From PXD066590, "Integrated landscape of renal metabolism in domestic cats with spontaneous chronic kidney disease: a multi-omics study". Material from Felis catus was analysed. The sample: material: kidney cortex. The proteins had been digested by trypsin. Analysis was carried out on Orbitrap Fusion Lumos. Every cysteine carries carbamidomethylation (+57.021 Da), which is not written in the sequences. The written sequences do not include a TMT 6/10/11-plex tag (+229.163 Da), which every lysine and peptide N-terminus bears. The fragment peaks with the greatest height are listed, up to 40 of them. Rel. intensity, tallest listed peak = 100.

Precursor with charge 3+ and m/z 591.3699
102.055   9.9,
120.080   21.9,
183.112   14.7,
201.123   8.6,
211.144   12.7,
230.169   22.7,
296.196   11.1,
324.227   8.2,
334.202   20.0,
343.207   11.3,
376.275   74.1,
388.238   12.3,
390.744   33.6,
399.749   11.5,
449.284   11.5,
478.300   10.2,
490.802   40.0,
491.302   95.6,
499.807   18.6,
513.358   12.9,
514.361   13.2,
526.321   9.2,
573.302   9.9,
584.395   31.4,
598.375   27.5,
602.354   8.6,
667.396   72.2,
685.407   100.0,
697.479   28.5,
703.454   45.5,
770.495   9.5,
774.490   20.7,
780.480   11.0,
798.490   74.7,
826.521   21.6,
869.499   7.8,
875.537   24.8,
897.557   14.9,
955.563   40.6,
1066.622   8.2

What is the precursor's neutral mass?
1771.088 Da = 3 × (m/z − 1.00728).

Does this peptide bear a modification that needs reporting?
No, nothing to report.

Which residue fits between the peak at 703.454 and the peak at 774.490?
The residue matching the gap of 71.036 is alanine (A), residue mass 71.037.

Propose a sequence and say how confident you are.
* ASPLSIVTALVDK (prob. 0.99)

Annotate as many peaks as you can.
- 183.112: int. LS-18
- 201.123: int. LS
- 211.144: int. PL
- 230.169: whole tag
- 376.275: y1
- 388.238: b2
- 491.302: y2
- 598.375: b4
- 667.396: b5-18
- 685.407: b5
- 703.454: y4
- 770.495: a6
- 774.490: y5
- 780.480: b6-18
- 798.490: b6
- 875.537: y6
- 897.557: b7